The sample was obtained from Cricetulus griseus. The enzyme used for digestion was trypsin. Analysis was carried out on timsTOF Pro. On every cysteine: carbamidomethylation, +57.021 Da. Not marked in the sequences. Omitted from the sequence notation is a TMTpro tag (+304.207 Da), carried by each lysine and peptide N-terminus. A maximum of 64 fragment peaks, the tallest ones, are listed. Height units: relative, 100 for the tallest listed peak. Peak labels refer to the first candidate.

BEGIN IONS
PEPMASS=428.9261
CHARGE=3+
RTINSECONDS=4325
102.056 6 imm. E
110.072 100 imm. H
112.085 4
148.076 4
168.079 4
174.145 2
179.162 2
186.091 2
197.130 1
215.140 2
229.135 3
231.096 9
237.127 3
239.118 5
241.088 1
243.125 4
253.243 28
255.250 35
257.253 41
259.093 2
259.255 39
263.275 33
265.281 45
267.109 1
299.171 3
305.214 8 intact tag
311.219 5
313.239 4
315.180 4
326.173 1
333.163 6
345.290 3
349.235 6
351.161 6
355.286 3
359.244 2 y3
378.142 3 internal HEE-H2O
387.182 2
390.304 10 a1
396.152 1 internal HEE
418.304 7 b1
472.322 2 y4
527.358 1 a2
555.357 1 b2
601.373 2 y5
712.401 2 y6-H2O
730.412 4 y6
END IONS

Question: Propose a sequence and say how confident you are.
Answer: IHEEIALR - 98%

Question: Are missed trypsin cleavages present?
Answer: None were missed.

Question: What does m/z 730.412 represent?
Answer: Identity of m/z 730.412: y6 - the last 6 residues (EEIALR), charge 1+.